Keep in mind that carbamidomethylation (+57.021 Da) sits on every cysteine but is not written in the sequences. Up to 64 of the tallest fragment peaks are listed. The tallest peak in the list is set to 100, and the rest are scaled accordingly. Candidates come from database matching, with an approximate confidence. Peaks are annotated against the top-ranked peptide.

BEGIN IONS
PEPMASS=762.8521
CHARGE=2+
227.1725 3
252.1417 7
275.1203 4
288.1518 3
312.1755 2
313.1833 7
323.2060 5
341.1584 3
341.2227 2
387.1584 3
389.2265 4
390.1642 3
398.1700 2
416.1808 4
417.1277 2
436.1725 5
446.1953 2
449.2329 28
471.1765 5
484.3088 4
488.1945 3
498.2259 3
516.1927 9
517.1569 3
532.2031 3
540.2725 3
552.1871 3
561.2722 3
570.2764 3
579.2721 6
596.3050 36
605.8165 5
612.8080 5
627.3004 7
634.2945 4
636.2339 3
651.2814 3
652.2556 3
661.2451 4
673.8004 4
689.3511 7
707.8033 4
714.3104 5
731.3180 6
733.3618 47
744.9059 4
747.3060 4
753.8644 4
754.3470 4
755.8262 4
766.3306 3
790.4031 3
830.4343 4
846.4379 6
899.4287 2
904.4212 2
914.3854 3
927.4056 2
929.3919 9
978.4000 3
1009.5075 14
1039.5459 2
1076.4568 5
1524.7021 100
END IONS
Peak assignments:
ion	m/z
y5	733.3618
y4	596.3050
y3	449.2329
y7	1009.5075
b5	516.1927
b8	929.3919
y9++	627.3004
y4-NH3	579.2721
y6	846.4379
b9	1076.4568
b6-H2O	661.2451
parent-NH3++	754.3470
y8-NH3++	561.2722
b4	387.1584
a5	488.1945
y2	312.1755
ID: VGDDEYLHFHHR
Reliability: high
Modifications: none | Mass error: -0.6 ppm | Matched intensity: 41% | Cleavages seen: 8 of 11 | Protein: Galectin-7 (Lgals7, O54974) | Protein's organism: Mus musculus | Peptide ends: one end was not made by the enzyme | Order not shown by the fragments: V1-D3, H11-R12

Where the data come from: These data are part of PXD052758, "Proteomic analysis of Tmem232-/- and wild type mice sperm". Species: Mus musculus. Sample details: material: sperm from caudal epididymis; time: 8 weeks old; multiplexed genotypes: Tmem232 knockout and wild type. The protein sample was treated with trypsin for digestion. For these measurements the instrument was timsTOF Pro. Processing: isotope clusters collapsed and converted to charge 1; other peaks left as measured.